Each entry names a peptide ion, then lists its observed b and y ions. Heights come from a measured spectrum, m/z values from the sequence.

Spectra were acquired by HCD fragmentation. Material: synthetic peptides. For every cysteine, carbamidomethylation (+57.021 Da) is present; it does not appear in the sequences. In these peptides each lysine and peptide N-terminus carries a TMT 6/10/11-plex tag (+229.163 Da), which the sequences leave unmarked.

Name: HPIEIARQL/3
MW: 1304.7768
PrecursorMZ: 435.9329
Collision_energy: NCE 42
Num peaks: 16
132.102 1 y(1)
184.118 9 b(1) 2+
232.645 3 b(2) 2+
260.160 3 y(2)
289.187 1 b(3) 2+
353.708 3 b(4) 2+
367.229 100 b(1)
416.262 3 y(3)
464.282 2 b(2)
487.299 18 y(4)
577.366 2 b(3)
600.383 14 y(5)
706.409 2 b(4)
729.425 25 y(6)
842.509 7 y(7)
939.562 1 y(8)

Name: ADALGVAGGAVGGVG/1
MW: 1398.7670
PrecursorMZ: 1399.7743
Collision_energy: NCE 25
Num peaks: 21
301.207 4 b(1)
416.234 36 b(2)
487.271 12 b(3)
573.299 2 y(8)
600.355 35 b(4)
644.336 6 y(9)
657.377 21 b(5)
743.405 2 y(10)
756.445 80 b(6)
800.426 7 y(11)
827.482 77 b(7)
884.504 26 b(8)
913.510 3 y(12)
941.525 25 b(9)
984.547 10 y(13)
1012.562 62 b(10)
1099.574 2 y(14)
1111.631 100 b(11)
1168.652 31 b(12)
1225.674 25 b(13)
1324.742 65 b(14)

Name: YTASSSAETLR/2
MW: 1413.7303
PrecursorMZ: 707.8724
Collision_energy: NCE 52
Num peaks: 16
175.119 100 y(1)
288.203 14 y(2)
389.251 15 y(3)
393.234 37 b(1)
494.281 23 b(2)
518.293 1 y(4)
565.318 21 b(3)
589.330 2 y(5)
652.350 13 b(4)
676.362 1 y(6)
739.382 8 b(5)
763.394 2 y(7)
826.414 8 b(6)
850.427 1 y(8)
897.452 2 b(7)
921.464 1 y(9)

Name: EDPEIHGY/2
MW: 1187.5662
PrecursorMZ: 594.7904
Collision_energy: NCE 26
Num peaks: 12
239.103 2 y(2)
359.213 1 b(1)
376.162 35 y(3)
474.240 56 b(2)
475.743 59 b(6) 2+
489.246 11 y(4)
504.253 36 b(7) 2+
571.292 2 b(3)
700.335 48 b(4)
715.341 29 y(6)
813.419 100 b(5)
950.478 2 b(6)

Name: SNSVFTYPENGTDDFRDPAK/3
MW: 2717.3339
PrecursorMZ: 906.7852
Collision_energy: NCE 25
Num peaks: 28
317.202 5 b(1)
376.276 12 y(1)
431.245 3 b(2)
481.785 100 y(6) 2+
518.277 8 b(3)
539.298 35 y(7) 2+
544.366 71 y(3)
596.812 3 y(8) 2+
617.346 16 b(4)
659.393 6 y(4)
675.846 2 y(10) 2+
732.868 24 y(11) 2+
764.414 9 b(5)
845.915 26 y(13) 2+
865.462 13 b(6)
927.447 8 y(14) 2+
962.562 3 y(6)
977.971 8 y(15) 2+
1028.525 23 b(7)
1051.505 16 y(16) 2+
1087.995 69 b(17) 2+
1101.039 4 y(17) 2+
1172.040 3 b(19) 2+
1201.577 5 y(19) 2+
1254.620 9 b(9)
1641.759 6 b(13)
1690.823 3 y(13)
1756.786 11 b(14)

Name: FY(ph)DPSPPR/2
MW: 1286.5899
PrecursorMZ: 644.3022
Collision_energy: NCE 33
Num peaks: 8
175.119 4 y(1)
272.172 2 y(2)
369.224 21 y(3)
377.239 3 b(1)
553.309 100 y(5)
620.268 2 b(2)
735.295 80 b(3)
919.380 7 b(5)

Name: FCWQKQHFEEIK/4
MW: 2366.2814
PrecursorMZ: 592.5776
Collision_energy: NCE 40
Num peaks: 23
376.276 99 y(1)
377.239 19 b(1)
489.360 56 y(2)
491.932 11 b(7) 3+
516.290 4 y(6) 2+
537.269 66 b(2)
540.955 3 b(8) 3+
583.969 7 b(9) 3+
604.836 100 b(5) 2+
618.402 55 y(3)
626.984 4 b(10) 3+
668.865 100 b(6) 2+
737.395 22 b(7) 2+
747.445 68 y(4)
758.948 3 y(8) 2+
810.929 5 b(8) 2+
851.407 18 b(4)
875.450 4 b(9) 2+
894.513 40 y(5)
939.972 3 b(10) 2+
1031.572 6 y(6)
1208.665 2 b(5)
1336.724 1 b(6)

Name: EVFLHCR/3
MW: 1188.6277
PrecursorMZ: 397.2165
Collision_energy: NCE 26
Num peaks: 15
175.119 7 y(1)
236.608 50 y(3) 2+
293.150 12 y(4) 2+
335.150 38 y(2)
359.213 18 b(1)
366.684 4 y(5) 2+
416.218 3 y(6) 2+
428.250 4 b(5) 2+
458.281 72 b(2)
472.209 100 y(3)
585.293 30 y(4)
605.350 90 b(3)
718.434 28 b(4)
732.361 6 y(5)
831.429 1 y(6)

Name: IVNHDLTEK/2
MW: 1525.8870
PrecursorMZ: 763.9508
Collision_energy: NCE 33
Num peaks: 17
343.254 100 b(1)
376.276 58 y(1)
442.323 58 b(2)
505.318 25 y(2)
556.366 50 b(3)
592.827 17 y(8) 2+
606.366 33 y(3)
693.424 25 b(4)
719.450 83 y(4)
808.451 75 b(5)
834.477 50 y(5)
921.536 17 b(6)
971.536 33 y(6)
1022.583 8 b(7)
1085.579 50 y(7)
1151.626 17 b(8)
1184.647 50 y(8)

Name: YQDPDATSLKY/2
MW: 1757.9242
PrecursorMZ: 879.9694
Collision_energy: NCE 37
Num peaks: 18
393.234 37 b(1)
521.292 24 b(2)
539.339 25 y(2)
636.319 100 b(3)
652.423 9 y(3)
739.455 11 y(4)
789.432 4 b(10) 2+
840.503 7 y(5)
848.399 20 b(5)
911.540 16 y(6)
919.436 4 b(6)
1020.484 4 b(7)
1026.567 2 y(7)
1107.516 4 b(8)
1123.620 31 y(8)
1220.600 3 b(9)
1238.647 4 y(9)
1366.705 2 y(10)

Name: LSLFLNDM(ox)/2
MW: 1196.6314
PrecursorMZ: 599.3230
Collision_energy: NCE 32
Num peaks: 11
166.053 42 y(1)
281.080 46 y(2)
343.254 8 b(1)
395.123 15 y(3)
430.286 16 b(2)
508.207 4 y(4)
543.370 47 b(3)
690.439 100 b(4)
803.523 58 b(5)
917.566 31 b(6)
1032.593 20 b(7)